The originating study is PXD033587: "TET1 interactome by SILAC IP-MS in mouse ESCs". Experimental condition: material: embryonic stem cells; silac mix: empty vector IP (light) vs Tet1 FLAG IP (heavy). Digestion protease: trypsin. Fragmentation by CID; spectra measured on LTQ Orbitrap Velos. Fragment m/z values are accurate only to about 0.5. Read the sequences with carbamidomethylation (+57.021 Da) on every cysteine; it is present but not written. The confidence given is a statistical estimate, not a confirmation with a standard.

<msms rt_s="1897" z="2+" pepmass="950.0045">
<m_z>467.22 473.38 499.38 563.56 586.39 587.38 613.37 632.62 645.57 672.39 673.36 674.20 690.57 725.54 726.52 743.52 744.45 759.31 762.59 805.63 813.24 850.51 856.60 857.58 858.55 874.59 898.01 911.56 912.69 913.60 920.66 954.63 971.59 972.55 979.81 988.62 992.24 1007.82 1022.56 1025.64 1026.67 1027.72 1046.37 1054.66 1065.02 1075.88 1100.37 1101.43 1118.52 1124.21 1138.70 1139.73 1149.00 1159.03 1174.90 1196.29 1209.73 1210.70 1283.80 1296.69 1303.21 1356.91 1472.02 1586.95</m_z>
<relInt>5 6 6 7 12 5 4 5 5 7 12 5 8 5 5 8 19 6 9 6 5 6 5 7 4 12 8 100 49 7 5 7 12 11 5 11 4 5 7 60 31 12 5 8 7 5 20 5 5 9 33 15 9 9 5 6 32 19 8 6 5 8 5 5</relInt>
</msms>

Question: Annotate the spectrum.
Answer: 473.38 (y4), 586.39 (y5), 911.56 (y8), 1025.64 (y9), 1138.70 (y10), 1209.73 (y11), 1356.91 (y12), 690.57 (b6), 874.59 (b8), 988.62 (b9), 1586.95 (b14), 672.39 (b6-H2O), 673.36 (b6-NH3), 743.52 (b7-H2O), 744.45 (b7-NH3), 856.60 (b8-H2O), 857.58 (b8-NH3), 971.59 (b9-NH3), 1296.69 (b12-NH3), 587.38 (y5 isotope), 674.20 (b6-NH3 isotope), 858.55 (b8-NH3 isotope), 912.69 (y8 isotope), 1026.67 (y9 isotope), 1139.73 (y10 isotope), 1210.70 (y11 isotope)

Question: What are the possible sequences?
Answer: SLIDNFALNPDILCSAK[Label:13C(6)15N(2)]
ID confidence: confident, 99%
Could also be: -

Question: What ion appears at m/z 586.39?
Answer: The ion observed at m/z 586.39 is y5. It represents the last 5 residues (LCSAK), charge 1+.

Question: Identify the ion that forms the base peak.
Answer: That's y8 at m/z 911.56, in other words the last 8 residues (PDILCSAK), charge 1+.

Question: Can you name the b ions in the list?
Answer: b6, b8, b9 and b14.